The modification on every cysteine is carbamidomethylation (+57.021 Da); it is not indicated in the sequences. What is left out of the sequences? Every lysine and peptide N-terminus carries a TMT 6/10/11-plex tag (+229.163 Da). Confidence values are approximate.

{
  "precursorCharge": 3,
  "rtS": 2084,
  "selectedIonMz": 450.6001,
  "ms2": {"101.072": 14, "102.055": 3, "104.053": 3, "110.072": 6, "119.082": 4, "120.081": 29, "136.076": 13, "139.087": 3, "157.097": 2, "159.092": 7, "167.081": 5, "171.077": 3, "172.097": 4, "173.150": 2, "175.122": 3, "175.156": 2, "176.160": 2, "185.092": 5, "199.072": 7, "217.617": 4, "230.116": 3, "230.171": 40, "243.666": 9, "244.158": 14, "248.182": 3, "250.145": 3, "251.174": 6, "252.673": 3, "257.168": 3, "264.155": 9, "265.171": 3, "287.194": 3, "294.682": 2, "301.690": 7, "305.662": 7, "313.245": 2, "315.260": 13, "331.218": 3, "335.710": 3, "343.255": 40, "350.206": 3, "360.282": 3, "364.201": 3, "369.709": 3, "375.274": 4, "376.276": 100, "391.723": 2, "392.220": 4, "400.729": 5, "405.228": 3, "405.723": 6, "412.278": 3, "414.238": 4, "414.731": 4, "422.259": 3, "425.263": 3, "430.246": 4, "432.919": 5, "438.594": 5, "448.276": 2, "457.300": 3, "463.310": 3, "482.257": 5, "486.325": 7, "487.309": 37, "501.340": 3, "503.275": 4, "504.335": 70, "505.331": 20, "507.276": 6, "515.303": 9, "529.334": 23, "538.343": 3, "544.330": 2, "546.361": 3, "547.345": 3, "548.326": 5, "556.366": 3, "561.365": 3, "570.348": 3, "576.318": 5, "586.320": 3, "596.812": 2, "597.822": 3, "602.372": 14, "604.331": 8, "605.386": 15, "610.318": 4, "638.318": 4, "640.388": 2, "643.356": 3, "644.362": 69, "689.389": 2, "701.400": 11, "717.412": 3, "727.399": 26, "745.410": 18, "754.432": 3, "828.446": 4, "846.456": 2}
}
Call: IWDTTQK
Probability: 99%
Elemental formula: C56[13C]8H102N12[15N]2O17; Bond coverage: 6 of 6; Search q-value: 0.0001; Protein: WD repeat-containing protein 1 (Wdr1, Q5RKI0); Observed mass: 1348.778 Da
Matched peaks:
- 376.276: y1 +K
- 504.335: y2 +Q
- 252.673: y2(2+)
- 605.386: y3 +T
- 343.255: b1 +I
- 529.334: b2 +W
- 644.362: b3 +D
- 745.410: b4 +T
- 846.456: b5 +T
- 486.325: y2-H2O
- 487.309: y2-NH3
- 244.158: y2-NH3(2+)
- 294.682: y3-NH3(2+)
- 727.399: b4-H2O
- 828.446: b5-H2O
- 315.260: a1
- 501.340: a2
- 717.412: a4
- 230.116: internal-TQ
- 101.072: immonium Q
- 159.092: immonium W
- 230.171: cleaved tag

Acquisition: The sample was sourced from Rattus norvegicus. The sample: material: adenohypophysis; multiplexed conditions: negative control and GnRH (gonadorelin) treated. The protease used was trypsin. Fragmentation by HCD; spectra measured on Q Exactive HF.